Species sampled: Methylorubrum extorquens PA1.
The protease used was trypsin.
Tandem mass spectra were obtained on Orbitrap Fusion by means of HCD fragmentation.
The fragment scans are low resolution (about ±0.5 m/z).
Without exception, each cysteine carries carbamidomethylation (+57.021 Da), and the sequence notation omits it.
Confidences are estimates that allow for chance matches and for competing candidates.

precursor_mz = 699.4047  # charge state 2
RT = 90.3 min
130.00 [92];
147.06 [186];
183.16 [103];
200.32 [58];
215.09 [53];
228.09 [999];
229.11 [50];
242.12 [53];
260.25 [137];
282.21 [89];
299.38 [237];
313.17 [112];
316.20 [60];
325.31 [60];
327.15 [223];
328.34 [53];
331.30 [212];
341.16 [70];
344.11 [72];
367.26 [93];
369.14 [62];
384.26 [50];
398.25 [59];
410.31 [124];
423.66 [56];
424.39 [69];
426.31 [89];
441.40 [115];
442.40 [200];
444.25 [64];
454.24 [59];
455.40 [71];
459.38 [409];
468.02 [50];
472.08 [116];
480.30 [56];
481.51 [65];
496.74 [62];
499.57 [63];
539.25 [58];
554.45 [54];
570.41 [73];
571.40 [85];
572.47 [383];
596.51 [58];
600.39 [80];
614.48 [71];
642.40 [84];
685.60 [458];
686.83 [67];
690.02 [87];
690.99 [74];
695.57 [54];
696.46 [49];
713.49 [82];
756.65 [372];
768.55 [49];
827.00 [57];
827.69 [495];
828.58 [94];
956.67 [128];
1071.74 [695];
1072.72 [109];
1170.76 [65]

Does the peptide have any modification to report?
None.

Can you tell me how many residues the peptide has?
Its length is 14 residues.

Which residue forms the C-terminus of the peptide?
Lysine, symbol K.

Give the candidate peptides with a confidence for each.
1. GGLVDEAALLQALK: 99%

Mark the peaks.
228.09 -> b(3), 1071.74 -> y(10), 827.69 -> y(8), 685.60 -> y(6), 459.38 -> y(4), 572.47 -> y(5), 756.65 -> y(7), 299.38 -> a(4), 327.15 -> b(4), 331.30 -> y(3), 442.40 -> b(5) or y(4)-NH3, 147.06 -> y(1), 260.25 -> y(2), 956.67 -> y(9), 441.40 -> y(4)-H2O, 1072.72 -> y(10) isotope, 828.58 -> y(8) isotope, 571.40 -> b(6), 642.40 -> b(7), 713.49 -> b(8), 614.48 -> a(7), 424.39 -> b(5)-H2O, 1170.76 -> y(11), 200.32 -> a(3), 554.45 -> y(5)-H2O, 695.57 -> b(8)-H2O

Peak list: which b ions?
b3, b4, b6, b7 and b8.

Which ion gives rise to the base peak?
Ion: b(3). m/z: 228.09. Corresponds to the first 3 residues (GGL), charge 1+.